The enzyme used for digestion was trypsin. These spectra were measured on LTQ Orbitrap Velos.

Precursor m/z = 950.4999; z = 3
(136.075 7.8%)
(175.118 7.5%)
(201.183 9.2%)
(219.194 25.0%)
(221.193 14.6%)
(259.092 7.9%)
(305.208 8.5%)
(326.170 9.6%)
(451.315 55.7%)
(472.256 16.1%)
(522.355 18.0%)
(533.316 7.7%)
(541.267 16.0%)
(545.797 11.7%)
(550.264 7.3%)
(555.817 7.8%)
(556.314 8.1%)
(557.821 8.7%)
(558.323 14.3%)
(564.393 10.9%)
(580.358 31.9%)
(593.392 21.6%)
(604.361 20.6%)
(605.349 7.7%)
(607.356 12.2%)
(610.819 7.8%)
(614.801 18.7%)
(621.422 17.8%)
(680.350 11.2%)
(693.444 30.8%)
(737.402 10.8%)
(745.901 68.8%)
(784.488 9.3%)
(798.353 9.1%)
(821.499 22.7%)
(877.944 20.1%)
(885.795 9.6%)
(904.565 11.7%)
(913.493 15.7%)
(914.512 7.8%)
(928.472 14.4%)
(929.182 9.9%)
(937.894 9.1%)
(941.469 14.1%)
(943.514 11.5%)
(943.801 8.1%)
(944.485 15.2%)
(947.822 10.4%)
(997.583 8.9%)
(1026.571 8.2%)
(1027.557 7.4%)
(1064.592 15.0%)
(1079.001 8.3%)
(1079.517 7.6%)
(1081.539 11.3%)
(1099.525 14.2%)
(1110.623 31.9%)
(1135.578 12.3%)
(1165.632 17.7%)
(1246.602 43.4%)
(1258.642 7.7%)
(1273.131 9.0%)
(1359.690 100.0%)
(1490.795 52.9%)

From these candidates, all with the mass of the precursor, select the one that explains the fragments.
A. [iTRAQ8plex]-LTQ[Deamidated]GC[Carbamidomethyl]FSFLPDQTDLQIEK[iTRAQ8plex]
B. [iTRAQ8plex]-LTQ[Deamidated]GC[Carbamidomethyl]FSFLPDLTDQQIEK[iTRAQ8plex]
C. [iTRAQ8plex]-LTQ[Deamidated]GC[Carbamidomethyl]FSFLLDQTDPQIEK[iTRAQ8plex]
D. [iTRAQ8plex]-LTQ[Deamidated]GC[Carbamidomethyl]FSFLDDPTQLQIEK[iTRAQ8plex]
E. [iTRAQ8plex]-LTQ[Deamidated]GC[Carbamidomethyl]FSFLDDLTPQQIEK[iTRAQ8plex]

B, that is, [iTRAQ8plex]-LTQ[Deamidated]GC[Carbamidomethyl]FSFLPDLTDQQIEK[iTRAQ8plex].

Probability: 90%
Annotated peaks:
* 326.17 = int(LPD)
* 451.32 = y1
* 580.36 = y2
* 693.44 = y3
* 745.90 = y10++
* 821.50 = y4
* 944.49 = prec-H2O+++
* 1064.59 = y6
* 1099.53 = b7
* 1165.63 = y7
* 1246.60 = b8
* 1359.69 = b9
* 1490.80 = y10